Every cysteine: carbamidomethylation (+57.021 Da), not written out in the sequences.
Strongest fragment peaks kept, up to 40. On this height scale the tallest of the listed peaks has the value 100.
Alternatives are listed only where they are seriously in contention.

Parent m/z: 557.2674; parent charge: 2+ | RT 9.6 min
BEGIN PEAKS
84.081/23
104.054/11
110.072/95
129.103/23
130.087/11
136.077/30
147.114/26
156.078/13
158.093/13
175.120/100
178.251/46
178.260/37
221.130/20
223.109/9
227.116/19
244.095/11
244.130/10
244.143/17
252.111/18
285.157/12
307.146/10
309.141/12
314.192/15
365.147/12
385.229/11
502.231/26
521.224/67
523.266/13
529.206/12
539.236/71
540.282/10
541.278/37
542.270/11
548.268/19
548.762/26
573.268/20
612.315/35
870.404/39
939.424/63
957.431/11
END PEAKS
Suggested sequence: SREEAPPGDR
Confidence: 90%
Chemical formula: C44H72N16O18
Calculated mass: 1112.5210 Da
Precursor error: -0.7 ppm
Matched intensity: 40%
Backbone bonds with an ion: 4 of 9
Species: Homo sapiens
Observed mass: 1112.520 Da
Order taken from the database: S1-R2, P6-D9
Fragment annotation: y1 (175.120) | y5 (541.278) | y6 (612.315) | y8 (870.404) | b2 (244.143) | b4 (502.231) | b5 (573.268) | b9 (939.424) | y1-NH3 (158.093) | y5-H2O (523.266) | b2-NH3 (227.116) | precursor-H2O++ (548.268) | precursor-NH3++ (548.762)

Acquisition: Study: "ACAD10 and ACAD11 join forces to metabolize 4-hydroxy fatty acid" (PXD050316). Organism: Homo sapiens. Enzyme: trypsin. Mass spectrometer Orbitrap Fusion Lumos, fragmentation HCD.